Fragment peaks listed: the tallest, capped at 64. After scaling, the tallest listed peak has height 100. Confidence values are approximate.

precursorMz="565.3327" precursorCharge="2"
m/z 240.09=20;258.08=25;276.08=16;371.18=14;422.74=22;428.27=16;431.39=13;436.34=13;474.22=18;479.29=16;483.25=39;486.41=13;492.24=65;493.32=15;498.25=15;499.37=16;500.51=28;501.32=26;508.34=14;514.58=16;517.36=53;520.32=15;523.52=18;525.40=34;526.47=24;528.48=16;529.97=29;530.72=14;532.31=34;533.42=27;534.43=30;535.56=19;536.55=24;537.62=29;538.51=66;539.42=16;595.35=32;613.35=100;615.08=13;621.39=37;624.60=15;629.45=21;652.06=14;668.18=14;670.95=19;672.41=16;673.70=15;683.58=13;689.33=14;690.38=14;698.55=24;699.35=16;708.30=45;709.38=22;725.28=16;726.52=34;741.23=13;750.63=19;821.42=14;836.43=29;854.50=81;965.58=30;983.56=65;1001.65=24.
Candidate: EIVRDIKEK
Conf.: medium
Competing matches: EEKLLQLTR (very low)
Observed mass: 1128.651 Da
Assignments (best match):
276.08 y2
498.25 b4
499.37 y4-H2O
517.36 y4
595.35 b5-H2O
613.35 b5
726.52 b6
836.43 b7-H2O
854.50 b7
965.58 b8-H2O
983.56 b8

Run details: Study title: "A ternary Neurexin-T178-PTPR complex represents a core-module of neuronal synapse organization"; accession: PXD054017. The study's record names Mus musculus and Rattus norvegicus. Digested with trypsin. Low-resolution MS/MS; allow 0.5 m/z on fragment masses.